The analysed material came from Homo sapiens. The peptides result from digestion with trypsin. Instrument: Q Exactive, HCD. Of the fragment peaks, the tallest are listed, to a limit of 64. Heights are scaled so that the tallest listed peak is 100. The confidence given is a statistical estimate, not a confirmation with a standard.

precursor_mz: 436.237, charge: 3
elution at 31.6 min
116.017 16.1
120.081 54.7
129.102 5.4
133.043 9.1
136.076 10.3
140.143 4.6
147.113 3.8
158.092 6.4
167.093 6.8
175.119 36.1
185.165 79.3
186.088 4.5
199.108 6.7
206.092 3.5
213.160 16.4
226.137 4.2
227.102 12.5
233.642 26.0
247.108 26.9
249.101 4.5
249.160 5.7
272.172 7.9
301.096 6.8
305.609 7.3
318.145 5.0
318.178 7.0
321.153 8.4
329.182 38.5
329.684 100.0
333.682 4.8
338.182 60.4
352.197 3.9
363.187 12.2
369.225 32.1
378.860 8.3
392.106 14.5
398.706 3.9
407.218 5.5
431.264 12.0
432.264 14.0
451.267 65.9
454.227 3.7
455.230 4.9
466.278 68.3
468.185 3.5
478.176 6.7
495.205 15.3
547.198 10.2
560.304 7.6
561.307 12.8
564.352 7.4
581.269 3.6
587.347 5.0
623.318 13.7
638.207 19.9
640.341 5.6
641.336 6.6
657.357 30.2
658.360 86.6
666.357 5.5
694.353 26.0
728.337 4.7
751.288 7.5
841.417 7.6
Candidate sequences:
  LLHSD(cam)AFPPPR, 45%
  LLH(cam)SDAFPPPR, 35%
  (cam)-LLHSDAFPPPR, 5%
The peaks do not settle the modification site.
From protein: Ketohexokinase (KHK, P50053)
Protein positions: 239-249
Protein's organism: Homo sapiens
Precursor neutral mass: 1305.689 Da
Annotation (best match): 120.081 -> F immonium, 158.092 -> y1-NH3, 175.119 -> y1, 226.137 -> b4(2+), 233.642 -> y4(2+), 272.172 -> y2, 338.182 -> internal LHS, 352.197 -> y3-NH3, 369.225 -> y3, 451.267 -> b4, 466.278 -> y4, 468.185 -> internal HSD(cam)A, 623.318 -> b5, 666.357 -> a6, 694.353 -> b6, 841.417 -> b7